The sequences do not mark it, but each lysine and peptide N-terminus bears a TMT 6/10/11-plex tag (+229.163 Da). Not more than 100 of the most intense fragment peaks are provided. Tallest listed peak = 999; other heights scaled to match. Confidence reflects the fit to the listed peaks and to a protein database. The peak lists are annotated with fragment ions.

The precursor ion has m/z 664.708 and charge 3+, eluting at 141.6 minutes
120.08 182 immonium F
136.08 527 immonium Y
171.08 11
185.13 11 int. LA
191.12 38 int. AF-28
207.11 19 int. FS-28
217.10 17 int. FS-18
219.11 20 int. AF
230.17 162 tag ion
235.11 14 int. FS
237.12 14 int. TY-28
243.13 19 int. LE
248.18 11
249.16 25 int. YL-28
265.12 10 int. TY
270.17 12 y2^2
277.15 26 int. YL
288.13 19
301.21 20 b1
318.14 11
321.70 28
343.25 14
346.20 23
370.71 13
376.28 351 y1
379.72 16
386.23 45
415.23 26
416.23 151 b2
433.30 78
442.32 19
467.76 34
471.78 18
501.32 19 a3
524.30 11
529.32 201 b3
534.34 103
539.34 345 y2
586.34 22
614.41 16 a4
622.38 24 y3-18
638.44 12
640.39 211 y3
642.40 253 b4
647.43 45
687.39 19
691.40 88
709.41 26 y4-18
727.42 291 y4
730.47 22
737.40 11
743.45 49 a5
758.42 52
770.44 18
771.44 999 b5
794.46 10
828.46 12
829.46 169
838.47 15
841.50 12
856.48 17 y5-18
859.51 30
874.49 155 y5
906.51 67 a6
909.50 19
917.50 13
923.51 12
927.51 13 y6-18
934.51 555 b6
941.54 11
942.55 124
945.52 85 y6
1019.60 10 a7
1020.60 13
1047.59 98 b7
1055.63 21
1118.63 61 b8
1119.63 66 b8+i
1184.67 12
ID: ADILEYLAFSTYK
Reliability: secure
Competing matches: none
Elemental formula: C89[13C]8H148N16[15N]2O26
Monoisotopic mass: 1991.1021 Da
Matched intensity: 81%
Cleavages seen: 12 of 12
Precursor neutral mass: 1991.102 Da
Residues whose order the peaks leave open: none

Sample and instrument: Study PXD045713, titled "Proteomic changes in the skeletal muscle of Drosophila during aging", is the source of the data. Sample: Drosophila melanogaster. The sample: run type: fraction series; strain: w1118; material: thorax (skeletal muscle), male; mixed conditions: age 1 week and 8 weeks; fraction: 12. Proteolysis was carried out with trypsin. Data were collected with HCD fragmentation on Orbitrap Fusion.